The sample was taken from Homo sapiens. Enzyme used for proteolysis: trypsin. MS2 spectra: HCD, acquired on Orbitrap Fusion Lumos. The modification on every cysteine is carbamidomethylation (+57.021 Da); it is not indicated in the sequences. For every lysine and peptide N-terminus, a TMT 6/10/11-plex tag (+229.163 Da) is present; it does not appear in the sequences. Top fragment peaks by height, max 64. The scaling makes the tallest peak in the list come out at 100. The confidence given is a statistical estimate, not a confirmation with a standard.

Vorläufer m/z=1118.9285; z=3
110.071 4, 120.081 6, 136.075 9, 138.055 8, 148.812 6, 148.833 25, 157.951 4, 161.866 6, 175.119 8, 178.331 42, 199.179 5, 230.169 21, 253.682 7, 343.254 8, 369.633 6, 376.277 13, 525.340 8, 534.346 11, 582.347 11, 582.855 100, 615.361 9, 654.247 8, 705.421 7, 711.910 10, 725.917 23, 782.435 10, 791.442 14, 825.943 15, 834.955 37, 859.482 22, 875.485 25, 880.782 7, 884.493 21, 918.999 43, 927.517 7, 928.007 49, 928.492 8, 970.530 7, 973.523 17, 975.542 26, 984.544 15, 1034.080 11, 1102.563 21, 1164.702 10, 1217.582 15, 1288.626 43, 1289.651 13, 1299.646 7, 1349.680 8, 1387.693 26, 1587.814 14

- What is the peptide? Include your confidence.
  1) LYKVSN(deam)GAGTMSVSLVADENPFAQGALR | 0.98

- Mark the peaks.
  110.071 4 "unknown", 120.081 6 "F immonium", 136.075 9 "Y immonium", 138.055 8 "unknown", 148.812 6 "unknown", 148.833 25 "unknown", 157.951 4 "unknown", 161.866 6 "unknown", 175.119 8 "y1", 178.331 42 "unknown", 199.179 5 "unknown", 230.169 21 "tag ion", 253.682 7 "unknown", 343.254 8 "b1", 369.633 6 "unknown", 376.277 13 "unknown", 525.340 8 "b5²⁺", 534.346 11 "unknown", 582.347 11 "unknown", 582.855 100 "b6²⁺", 615.361 9 "y6", 654.247 8 "unknown", 705.421 7 "unknown", 711.910 10 "unknown", 725.917 23 "b10²⁺", 782.435 10 "b11-H2O²⁺", 791.442 14 "b11²⁺", 825.943 15 "b12-H2O²⁺", 834.955 37 "b12²⁺", 859.482 22 "y8", 875.485 25 "b13-H2O²⁺", 880.782 7 "unknown", 884.493 21 "b13²⁺", 918.999 43 "b14-H2O²⁺", 927.517 7 "unknown", 928.007 49 "b14²⁺", 928.492 8 "unknown", 970.530 7 "unknown", 973.523 17 "y9", 975.542 26 "b15-H2O²⁺", 984.544 15 "b15²⁺", 1034.080 11 "b16²⁺", 1102.563 21 "y10", 1164.702 10 "b6", 1217.582 15 "y11", 1288.626 43 "y12", 1289.651 13 "unknown", 1299.646 7 "unknown", 1349.680 8 "unknown", 1387.693 26 "y13", 1587.814 14 "y15"

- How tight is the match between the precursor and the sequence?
  -1.7 ppm, based on a calculated m/z of 1118.9305.